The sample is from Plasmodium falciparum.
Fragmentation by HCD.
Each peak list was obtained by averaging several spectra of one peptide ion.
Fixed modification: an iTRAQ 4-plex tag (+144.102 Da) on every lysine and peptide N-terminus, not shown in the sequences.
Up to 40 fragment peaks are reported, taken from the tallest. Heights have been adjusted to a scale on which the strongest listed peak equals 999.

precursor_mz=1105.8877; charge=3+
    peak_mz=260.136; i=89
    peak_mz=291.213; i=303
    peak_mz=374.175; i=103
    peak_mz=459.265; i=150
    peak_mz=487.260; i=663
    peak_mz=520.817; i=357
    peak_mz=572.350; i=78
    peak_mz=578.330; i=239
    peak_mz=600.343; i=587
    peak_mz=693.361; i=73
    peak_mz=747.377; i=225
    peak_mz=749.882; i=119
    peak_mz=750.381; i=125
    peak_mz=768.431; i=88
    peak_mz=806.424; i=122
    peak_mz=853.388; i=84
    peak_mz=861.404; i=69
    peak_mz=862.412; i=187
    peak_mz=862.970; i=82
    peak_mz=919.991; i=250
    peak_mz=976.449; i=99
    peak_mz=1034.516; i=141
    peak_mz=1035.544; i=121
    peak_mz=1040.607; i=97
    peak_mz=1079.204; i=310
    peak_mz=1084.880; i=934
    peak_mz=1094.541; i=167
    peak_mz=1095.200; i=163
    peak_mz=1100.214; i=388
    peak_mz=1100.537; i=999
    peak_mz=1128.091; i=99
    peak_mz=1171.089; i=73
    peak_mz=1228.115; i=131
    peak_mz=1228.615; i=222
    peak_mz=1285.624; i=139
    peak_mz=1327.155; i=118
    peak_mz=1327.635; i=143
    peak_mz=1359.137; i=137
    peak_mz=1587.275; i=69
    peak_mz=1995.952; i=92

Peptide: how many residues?
25 residues long.

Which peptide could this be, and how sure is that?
{"DNLIM[+15.9949]NNSSVNDNLLNNDDKYNSLK": "near certain, 99%"}

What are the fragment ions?
260.14 b1, 291.21 y1, 374.18 b2, 459.27 a3, 487.26 b3, 520.82 y6++, 572.35 a4, 578.33 y7++, 600.34 b4, 747.38 b5, 749.88 y10++, 750.38 y10++ isotope, 768.43 y5, 806.42 y11++, 862.97 y12++, 919.99 y13++, 1034.52 y15++, 1100.21 parent-NH3+++, 1100.54 parent-NH3+++ isotope, 1171.09 y18++, 1228.12 y19++, 1228.62 y19++ isotope

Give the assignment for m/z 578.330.
The ion at m/z 578.330 is y7++, corresponding to the last 7 residues (DKYNSLK), charge 2+.

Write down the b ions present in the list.
b1, b2, b3, b4 and b5.

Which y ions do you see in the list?
y1, y5, y6, y7, y10, y11, y12, y13, y15, y18 and y19.